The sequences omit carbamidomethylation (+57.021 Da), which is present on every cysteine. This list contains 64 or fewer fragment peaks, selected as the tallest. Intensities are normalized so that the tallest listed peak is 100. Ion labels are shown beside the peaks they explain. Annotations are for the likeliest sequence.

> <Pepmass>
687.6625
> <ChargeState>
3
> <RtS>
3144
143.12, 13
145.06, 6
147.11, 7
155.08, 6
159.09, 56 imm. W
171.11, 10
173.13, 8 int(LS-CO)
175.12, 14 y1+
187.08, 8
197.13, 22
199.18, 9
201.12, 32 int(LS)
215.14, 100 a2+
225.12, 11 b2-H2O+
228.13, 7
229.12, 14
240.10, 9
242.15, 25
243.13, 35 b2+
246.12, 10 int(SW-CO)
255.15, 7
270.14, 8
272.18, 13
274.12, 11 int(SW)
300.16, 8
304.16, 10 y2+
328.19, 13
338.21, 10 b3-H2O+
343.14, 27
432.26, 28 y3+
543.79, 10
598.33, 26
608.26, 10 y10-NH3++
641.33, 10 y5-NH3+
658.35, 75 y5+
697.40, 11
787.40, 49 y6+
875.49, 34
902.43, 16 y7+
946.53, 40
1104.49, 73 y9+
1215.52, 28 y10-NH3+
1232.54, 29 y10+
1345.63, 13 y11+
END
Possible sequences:
1. ELLSSWLQSDDEPEKER, probability 99%
Molecular formula: C88H137N23O34
Precursor mass error: -2.0 ppm
Intensity explained: 65%
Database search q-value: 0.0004
From protein: Inter-alpha-trypsin inhibitor heavy chain H5 (ITIH5, Q86UX2)
Neutral mass: 2059.966 Da
Residues whose order the peaks leave open: E1-L2, L3-W6, S9-D10, P13-E14

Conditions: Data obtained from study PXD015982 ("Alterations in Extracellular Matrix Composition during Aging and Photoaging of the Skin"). Organism: Homo sapiens. Recorded for this sample: material: skin, inner arm (sun-protected). The protein sample was treated with trypsin for digestion. The instrument used was LTQ Orbitrap Velos.